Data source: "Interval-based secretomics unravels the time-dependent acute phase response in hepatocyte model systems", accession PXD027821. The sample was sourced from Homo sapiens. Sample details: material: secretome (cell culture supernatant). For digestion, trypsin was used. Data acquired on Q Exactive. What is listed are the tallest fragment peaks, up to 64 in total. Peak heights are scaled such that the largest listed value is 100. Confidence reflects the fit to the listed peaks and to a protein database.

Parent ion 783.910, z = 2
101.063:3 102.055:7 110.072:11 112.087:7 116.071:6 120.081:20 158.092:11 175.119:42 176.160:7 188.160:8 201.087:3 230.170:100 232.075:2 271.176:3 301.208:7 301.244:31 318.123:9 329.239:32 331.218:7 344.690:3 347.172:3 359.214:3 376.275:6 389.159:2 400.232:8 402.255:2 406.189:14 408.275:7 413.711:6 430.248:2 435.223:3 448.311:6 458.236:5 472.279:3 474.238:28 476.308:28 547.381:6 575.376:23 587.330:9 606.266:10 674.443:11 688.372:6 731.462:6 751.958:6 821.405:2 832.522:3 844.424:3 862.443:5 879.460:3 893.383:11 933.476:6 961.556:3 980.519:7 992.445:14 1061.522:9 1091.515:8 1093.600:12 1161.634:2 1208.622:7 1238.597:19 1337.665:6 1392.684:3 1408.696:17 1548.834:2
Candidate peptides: {"[+229.1629]-VFVVGTEAEAC[+57.0215]R": "near certain, 99%"}
Modified residues: a TMT 6/10/11-plex tag on the N-terminus and carbamidomethylation on C11
Elemental formula: C65[13C]4H112N17[15N]O21S
Calculated monoisotopic mass: 1565.8075 Da
Explained intensity: 61%
Cleavages seen: 8 of 11
Fragment assignments: y1 175.119; y3 406.189; y5 606.266; y8 893.383; y9 992.445; y10 1091.515; b1 329.239; b2 476.308; b3 575.376; b4 674.443; b5 731.462; b7 961.556; b9 1161.634; y1-NH3 158.092; y2-NH3 318.123; y3-NH3 389.159; a1 301.244; a2 448.311; a3 547.381; int EA 201.087; int AC[+57.0215] 232.075; imm E 102.055; imm R-NH3 112.087; imm F 120.081; intact tag 230.170